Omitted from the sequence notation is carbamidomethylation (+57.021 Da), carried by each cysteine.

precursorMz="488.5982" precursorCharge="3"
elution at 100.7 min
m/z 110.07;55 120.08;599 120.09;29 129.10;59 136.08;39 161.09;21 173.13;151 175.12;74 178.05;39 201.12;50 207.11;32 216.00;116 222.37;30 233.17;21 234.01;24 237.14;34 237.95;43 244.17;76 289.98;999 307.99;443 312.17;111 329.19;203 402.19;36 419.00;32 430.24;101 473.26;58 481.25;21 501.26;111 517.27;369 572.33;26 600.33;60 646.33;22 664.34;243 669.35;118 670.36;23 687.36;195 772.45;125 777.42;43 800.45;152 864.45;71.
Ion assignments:
imm(F): 120.08
int(SL-CO): 173.13
y(1): 175.12
int(SL): 201.12
y(4)-NH3++: 207.11
y(3)-NH3: 312.17
y(3): 329.19
b(3): 402.19
y(4): 430.24
y(9)-H2O++: 473.26
b(4): 501.26
y(5): 517.27
a(5): 572.33
b(5): 600.33
y(6)-H2O: 646.33
y(6): 664.34
b(6)-H2O: 669.35
b(6): 687.36
a(7): 772.45
y(7): 777.42
b(7): 800.45
y(8): 864.45
Peptide call: MRNVVSLFSTPGR, 99%
Precursor mass error: +0.9 ppm
Bond coverage: 9 of 12
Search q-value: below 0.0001
From protein: Large ribosomal subunit protein bL21m (LtaPh_1407700, A0A640KH80)
Organism: Leishmania tarentolae
Measured neutral mass: 1462.773 Da

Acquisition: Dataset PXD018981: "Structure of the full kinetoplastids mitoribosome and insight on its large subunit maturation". Species in the dataset: Leishmania tarentolae and Trypanosoma cruzi cruzi. Digested with trypsin. Data were collected on Q Exactive.